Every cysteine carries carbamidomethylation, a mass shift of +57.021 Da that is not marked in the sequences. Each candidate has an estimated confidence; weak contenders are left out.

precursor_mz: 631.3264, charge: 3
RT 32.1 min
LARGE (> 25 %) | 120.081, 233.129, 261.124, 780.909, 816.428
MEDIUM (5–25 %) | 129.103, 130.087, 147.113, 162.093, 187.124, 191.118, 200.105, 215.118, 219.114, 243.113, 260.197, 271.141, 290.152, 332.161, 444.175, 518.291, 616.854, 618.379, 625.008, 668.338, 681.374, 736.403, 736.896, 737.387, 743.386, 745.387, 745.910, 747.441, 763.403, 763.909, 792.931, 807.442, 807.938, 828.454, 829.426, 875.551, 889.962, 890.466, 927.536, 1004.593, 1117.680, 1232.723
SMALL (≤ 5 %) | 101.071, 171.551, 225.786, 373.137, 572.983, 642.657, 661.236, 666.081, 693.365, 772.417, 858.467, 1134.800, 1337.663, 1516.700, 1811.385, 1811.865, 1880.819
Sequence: (+42.01)-AFAAQEDLEKTKEELK 99%
Molecular formula: C83H134N20O30
Theoretical neutral mass: 1890.9575 Da
Protein match: Radixin (RDX, P35241)
Protein positions: 449-464
Order not shown by the fragments: Q5-E14
Matched peaks:
- 147.11: y1
- 260.20: y2
- 745.39: y12 2+
- 780.91: y13 2+
- 816.43: y14 2+
- 889.96: y15 2+
- 261.12: b2
- 332.16: b3
- 129.10: y1-H2O
- 130.09: y1-NH3
- 243.11: b2-H2O
- 233.13: a2
- 191.12: int(FA-CO)
- 200.11: int(AQ)
- 219.11: int(FA)
- 271.14: int(AAQ)
- 290.15: int(FAA)
- 373.14: int(QED)
- 444.18: int(AQED)
- 101.07: Q immonium
- 120.08: F immonium
- 890.47: y15 2+ M+1

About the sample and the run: Taxonomy: Homo sapiens. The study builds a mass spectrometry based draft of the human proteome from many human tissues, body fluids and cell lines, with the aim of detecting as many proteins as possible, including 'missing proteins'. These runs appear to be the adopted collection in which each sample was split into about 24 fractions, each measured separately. enzyme=trypsin. Spectra were acquired by HCD fragmentation.